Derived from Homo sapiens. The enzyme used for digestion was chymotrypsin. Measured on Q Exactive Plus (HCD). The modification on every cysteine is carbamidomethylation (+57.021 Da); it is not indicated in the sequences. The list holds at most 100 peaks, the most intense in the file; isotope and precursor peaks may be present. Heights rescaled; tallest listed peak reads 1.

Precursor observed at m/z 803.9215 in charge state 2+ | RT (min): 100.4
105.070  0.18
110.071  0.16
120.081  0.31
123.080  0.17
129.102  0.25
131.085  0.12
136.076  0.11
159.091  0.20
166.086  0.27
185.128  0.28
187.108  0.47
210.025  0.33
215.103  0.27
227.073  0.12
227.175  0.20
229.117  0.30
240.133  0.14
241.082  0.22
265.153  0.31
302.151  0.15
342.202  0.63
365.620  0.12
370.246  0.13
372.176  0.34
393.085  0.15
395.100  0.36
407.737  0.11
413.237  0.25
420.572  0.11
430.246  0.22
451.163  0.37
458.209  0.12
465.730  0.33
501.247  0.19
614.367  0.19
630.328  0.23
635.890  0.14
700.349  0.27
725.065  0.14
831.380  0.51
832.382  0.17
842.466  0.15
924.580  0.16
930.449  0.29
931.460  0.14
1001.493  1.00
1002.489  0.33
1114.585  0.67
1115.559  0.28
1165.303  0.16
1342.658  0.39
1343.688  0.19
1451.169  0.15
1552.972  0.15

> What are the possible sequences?
[Acetyl]-SELEKAMVALIDVF
P(correct): 99%
Lower-ranked matches: none

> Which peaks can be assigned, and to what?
[(166.086, "y(1)"), (265.153, "y(2)"), (372.176, "b(3)"), (700.349, "b(6)"), (831.380, "b(7)"), (930.449, "b(8)"), (465.730, "b(8)(2+)"), (1001.493, "b(9)"), (501.247, "b(9)(2+)"), (1114.585, "b(10)"), (241.082, "b(2)-18"), (302.151, "internal AMV"), (342.202, "internal LID"), (413.237, "internal ALID"), (430.246, "internal KAMV"), (120.081, "imm F"), (832.382, "b(7) M+1"), (931.460, "b(8) M+1"), (1002.489, "b(9) M+1")]